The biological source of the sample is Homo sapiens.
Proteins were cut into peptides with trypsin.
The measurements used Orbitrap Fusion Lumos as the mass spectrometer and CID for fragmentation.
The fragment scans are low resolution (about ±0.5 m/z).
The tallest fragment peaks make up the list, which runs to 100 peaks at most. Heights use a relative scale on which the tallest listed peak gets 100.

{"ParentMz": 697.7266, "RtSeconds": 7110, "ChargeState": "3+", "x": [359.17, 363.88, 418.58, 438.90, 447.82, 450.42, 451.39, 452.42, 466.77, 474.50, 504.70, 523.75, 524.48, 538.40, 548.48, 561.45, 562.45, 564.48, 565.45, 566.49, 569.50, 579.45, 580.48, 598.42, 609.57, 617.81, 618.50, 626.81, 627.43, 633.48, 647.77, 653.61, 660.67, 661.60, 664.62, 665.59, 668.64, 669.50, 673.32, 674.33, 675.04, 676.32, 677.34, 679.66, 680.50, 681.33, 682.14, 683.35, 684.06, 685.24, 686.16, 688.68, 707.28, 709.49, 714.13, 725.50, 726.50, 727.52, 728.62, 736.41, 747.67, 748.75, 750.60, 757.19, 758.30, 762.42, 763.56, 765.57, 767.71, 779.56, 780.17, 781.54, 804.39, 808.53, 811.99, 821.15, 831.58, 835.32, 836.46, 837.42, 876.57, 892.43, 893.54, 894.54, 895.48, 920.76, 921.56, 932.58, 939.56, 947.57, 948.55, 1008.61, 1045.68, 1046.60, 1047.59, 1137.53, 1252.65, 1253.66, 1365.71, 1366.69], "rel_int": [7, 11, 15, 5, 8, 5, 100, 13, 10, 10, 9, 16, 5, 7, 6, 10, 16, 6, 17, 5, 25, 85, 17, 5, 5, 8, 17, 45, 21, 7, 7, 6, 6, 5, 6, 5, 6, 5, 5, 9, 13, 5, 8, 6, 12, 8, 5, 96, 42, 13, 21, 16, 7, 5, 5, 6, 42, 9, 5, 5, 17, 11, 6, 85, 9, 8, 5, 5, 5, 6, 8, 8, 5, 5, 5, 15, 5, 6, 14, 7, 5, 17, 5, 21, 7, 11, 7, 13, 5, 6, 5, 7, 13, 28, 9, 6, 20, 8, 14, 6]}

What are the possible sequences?
[TMTpro]-LFDTLNEDLFQK[TMTpro], confident

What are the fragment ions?
363.88: y3 2+ | 451.39: y1 | 452.42: y1 M+1 | 504.70: b6 2+ | 561.45: y2-H2O | 562.45: y2-NH3 | 565.45: b2 | 566.49: b2 M+1 | 569.50: b7 2+ | 579.45: y2 | 580.48: y2 M+1 | 626.81: b8 2+ | 680.50: b3 | 683.35: b9 2+ | 709.49: y3-NH3 | 726.50: y3 | 727.52: y3 M+1 | 757.19: b10 2+ | 781.54: b4 | 821.15: b11 2+ | 876.57: b5-H2O | 894.54: b5 | 895.48: b5 M+1 | 1008.61: b6 | 1252.65: b8 | 1253.66: b8 M+1 | 1365.71: b9 | 1366.69: b9 M+1

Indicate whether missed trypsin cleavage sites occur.
Missed cleavages: none.

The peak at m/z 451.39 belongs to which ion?
The ion y1 gives the peak at m/z 451.39; it corresponds to the last residue (K), charge 1+.

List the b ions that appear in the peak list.
b2, b3, b4, b5, b6, b7, b8, b9, b10 and b11.